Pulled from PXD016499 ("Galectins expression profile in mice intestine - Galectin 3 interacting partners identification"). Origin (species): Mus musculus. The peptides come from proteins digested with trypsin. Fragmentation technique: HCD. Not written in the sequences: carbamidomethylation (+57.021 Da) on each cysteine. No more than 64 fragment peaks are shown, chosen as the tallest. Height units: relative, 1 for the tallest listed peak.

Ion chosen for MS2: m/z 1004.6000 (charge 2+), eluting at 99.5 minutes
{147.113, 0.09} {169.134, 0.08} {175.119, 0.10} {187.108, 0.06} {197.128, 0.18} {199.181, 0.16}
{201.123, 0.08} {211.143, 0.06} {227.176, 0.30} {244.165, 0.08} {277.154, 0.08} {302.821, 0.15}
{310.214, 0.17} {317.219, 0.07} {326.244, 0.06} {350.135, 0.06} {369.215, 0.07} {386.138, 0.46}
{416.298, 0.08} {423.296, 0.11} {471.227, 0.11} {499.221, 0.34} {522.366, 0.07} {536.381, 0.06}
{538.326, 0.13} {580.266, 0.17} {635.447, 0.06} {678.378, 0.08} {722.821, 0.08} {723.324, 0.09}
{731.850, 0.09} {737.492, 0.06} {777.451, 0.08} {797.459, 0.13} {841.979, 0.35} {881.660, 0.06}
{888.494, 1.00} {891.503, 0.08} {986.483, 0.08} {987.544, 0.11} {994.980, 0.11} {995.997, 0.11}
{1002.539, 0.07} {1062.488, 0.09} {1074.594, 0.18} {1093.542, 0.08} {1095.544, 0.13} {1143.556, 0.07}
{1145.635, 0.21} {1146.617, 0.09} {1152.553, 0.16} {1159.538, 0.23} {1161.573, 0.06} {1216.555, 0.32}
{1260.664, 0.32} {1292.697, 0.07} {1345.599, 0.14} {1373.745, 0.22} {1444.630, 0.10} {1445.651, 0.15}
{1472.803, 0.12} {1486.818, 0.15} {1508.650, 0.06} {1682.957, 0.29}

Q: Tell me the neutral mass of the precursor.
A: With 1.00728 as the proton mass, (m/z − 1.00728) × 2 = 2007.185 Da.

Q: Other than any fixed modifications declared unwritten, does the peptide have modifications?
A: Nope.

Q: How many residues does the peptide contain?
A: Residue count: 18.

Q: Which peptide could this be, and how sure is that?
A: LIVPVLLDASVPPYDKIR
Confidence in the match: 99%

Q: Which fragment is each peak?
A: 169.134 VP-CO internal | 175.119 y1 | 187.108 SV internal | 197.128 VP internal | 199.181 a2 | 227.176 b2 | 310.214 IVP internal | 326.244 b3 | 416.298 y3 | 423.296 b4 | 522.366 b5 | 538.326 PVLLD internal | 635.447 b6 | 678.378 y12-H2O++ | 841.979 y15++ | 888.494 y7 | 891.503 y16++ | 1074.594 y9 | 1145.635 y10 | 1260.664 y11 | 1373.745 y12 | 1486.818 y13 | 1682.957 y15

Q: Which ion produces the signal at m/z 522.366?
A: The ion b5 gives the peak at m/z 522.366; it corresponds to the first 5 residues (LIVPV), charge 1+.